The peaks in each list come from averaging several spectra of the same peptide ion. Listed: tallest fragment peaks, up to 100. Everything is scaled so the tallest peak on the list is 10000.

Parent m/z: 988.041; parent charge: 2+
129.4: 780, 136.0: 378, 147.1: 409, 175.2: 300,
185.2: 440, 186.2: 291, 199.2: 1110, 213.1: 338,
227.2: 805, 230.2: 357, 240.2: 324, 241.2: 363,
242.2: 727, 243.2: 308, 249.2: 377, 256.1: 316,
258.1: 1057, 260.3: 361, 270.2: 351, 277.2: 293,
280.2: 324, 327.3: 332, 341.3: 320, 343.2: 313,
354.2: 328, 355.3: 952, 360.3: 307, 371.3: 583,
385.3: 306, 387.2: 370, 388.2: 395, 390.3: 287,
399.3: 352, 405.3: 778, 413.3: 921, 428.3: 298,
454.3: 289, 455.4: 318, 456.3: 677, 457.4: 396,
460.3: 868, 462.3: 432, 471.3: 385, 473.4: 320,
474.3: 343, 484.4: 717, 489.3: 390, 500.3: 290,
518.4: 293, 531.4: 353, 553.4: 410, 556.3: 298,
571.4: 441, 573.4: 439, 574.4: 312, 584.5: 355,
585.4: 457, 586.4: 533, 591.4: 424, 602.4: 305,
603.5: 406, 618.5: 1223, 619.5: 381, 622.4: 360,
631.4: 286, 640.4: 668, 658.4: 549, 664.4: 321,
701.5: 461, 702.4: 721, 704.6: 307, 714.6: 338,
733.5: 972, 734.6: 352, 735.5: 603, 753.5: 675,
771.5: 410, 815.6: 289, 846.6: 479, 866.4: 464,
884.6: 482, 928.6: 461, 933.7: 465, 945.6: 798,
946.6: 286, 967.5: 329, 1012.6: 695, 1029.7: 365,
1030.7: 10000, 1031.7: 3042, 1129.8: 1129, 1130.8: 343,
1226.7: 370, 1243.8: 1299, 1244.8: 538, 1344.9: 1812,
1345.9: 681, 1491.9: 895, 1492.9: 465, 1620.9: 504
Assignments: 147.1 y(1) +K, 260.3 y(2) +L, 460.3 y(4) +SI, 531.4 y(5) +A, 618.5 y(6) +S, 733.5 y(7) +D, 933.7 y(9) +SI, 1030.7 y(10) +P, 1129.8 y(11) +V, 1243.8 y(12) +N, 622.4 y(12)++, 1344.9 y(13) +T, 1491.9 y(14) +F, 1620.9 y(15) +E, 227.2 b(2) +LL, 355.3 b(3) +Q, 484.4 b(4) +E, 631.4 b(5) +F, 945.6 b(8) +TNV, 1012.6 y(10)-H2O, 1226.7 y(12)-NH3, 714.6 b(6)-H2O, 928.6 b(8)-NH3, 199.2 a(2), 327.3 a(3), 456.3 a(4), 603.5 a(5), 704.6 a(6), 619.5 y(6) isotope, 734.6 y(7) isotope, 946.6 b(8) isotope, 1031.7 y(10) isotope, 1130.8 y(11) isotope, 1244.8 y(12) isotope, 1345.9 y(13) isotope, 1492.9 y(14) isotope
Candidate: LLQEFTNVPSIDSASILK (prob. 0.99)
Mods: none
Explained intensity: 56%
Bond coverage: 14 of 17
Order taken from the database: S10-I11, S15-I16

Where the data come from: The sample under study is from Zea mays. Fragmentation: HCD. Expect fragment mass errors of up to 0.5 m/z.